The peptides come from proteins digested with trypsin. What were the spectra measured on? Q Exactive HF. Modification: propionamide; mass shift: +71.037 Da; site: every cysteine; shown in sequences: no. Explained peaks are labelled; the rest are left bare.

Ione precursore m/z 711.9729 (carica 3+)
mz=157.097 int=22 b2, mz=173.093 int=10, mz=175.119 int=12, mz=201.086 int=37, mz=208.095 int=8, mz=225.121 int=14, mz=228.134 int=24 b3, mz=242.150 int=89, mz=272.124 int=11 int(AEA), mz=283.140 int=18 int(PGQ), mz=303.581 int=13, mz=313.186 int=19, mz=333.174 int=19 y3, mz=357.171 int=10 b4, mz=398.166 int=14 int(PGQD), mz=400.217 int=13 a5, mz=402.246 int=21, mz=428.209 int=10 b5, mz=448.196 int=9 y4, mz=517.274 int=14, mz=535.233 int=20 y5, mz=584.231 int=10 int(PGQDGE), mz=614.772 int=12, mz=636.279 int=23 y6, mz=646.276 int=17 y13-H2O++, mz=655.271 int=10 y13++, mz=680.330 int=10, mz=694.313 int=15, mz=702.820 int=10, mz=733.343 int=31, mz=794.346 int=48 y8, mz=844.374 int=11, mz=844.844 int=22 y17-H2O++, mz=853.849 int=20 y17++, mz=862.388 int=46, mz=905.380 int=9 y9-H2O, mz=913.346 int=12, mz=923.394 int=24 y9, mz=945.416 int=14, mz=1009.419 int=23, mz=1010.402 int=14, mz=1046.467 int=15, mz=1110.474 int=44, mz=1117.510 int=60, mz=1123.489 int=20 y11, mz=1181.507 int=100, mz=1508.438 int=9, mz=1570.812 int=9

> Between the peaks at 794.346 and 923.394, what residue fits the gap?
Subtraction gives 129.048, which matches the residue mass of glutamate (E) (129.043).

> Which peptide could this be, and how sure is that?
1) GVAEAPGQDGEAEEGTTSDGEK [high, 99%]
Further peaks fit a co-eluting peptide: LQATM[Oxidation]ETDDNIR [z=2] - 175.119 y1, 242.150 b2, 313.186 b3, 402.246 y3, 517.274 y4, 733.343 y6, 862.388 y7, 1009.419 y8, 1110.474 y9, 1181.507 y10